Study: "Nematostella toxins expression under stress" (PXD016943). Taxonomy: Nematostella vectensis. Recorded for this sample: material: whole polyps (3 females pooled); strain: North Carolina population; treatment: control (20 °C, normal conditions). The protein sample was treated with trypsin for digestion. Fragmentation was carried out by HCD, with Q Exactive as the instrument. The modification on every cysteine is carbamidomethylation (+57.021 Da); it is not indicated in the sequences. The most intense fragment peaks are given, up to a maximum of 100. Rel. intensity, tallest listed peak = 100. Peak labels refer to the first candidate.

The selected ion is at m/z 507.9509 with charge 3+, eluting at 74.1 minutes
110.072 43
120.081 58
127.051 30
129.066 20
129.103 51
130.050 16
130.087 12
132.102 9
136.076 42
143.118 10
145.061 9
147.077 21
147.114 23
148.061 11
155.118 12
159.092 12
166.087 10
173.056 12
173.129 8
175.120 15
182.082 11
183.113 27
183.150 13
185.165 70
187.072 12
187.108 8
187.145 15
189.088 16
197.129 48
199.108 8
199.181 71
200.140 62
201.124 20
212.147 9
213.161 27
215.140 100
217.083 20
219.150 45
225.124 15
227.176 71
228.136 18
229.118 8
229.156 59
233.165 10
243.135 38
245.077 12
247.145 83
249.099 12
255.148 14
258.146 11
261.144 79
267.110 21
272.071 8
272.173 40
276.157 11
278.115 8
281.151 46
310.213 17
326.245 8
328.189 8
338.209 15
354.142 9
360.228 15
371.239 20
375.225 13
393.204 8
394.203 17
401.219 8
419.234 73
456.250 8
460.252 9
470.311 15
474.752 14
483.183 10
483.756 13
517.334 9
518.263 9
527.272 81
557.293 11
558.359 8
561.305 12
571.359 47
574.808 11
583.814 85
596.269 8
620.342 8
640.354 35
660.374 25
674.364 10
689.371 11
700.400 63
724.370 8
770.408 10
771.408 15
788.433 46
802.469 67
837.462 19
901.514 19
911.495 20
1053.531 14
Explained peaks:
* 175.120 = y1
* 272.173 = y2
* 371.239 = y3
* 470.311 = y4
* 571.359 = y5
* 700.400 = y6
* 837.462 = y7
* 419.234 = y7++
* 483.756 = y8++
* 1053.531 = y9
* 527.272 = y9++
* 583.814 = y10++
* 640.354 = y11++
* 243.135 = b2
* 674.364 = b12++
* 255.148 = y2-NH3
* 474.752 = y8-H2O++
* 518.263 = y9-H2O++
* 574.808 = y10-H2O++
* 225.124 = b2-H2O
* 338.209 = b3-H2O
* 215.140 = a2
* 354.142 = SEH internal
* 483.183 = SEHE internal
* 110.072 = immonium H
Potential peptides:
1. ELILSEHETVVPR | high
Mods: none
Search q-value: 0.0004
From protein: Large ribosomal subunit protein uL22 (NEMVEDRAFT_v1g162224, A7RSF0)
Location: 149-161
Peptide ends: one end was not made by the enzyme
Order not fixed by the main ion series: E1-L2